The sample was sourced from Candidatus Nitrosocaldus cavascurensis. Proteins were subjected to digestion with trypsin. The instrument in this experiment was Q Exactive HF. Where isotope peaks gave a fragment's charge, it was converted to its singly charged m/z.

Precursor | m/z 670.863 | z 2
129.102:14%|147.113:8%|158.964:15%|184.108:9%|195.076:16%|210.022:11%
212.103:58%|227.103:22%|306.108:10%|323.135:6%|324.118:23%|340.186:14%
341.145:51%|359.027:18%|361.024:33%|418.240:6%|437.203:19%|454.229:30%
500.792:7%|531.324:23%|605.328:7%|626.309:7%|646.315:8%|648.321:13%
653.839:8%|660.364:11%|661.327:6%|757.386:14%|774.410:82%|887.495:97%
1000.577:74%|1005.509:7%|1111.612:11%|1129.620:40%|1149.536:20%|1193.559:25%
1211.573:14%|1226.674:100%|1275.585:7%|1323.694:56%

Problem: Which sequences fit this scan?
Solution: NPELINELRDK (prob. 99%)

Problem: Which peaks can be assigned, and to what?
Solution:
m/z 129.102: y(1)-H2O
m/z 147.113: y(1)
m/z 184.108: a(2)
m/z 195.076: b(2)-NH3
m/z 212.103: b(2)
m/z 227.103: PE internal
m/z 323.135: b(3)-H2O
m/z 324.118: b(3)-NH3
m/z 340.186: PEL internal
m/z 341.145: b(3)
m/z 418.240: y(3)
m/z 437.203: b(4)-NH3
m/z 454.229: b(4)
m/z 500.792: y(8)^2+
m/z 531.324: y(4)
m/z 605.328: y(10)-NH3^2+
m/z 660.364: y(5)
m/z 757.386: y(6)-NH3
m/z 774.410: y(6)
m/z 887.495: y(7)
m/z 1000.577: y(8)
m/z 1111.612: y(9)-H2O
m/z 1129.620: y(9)
m/z 1226.674: y(10)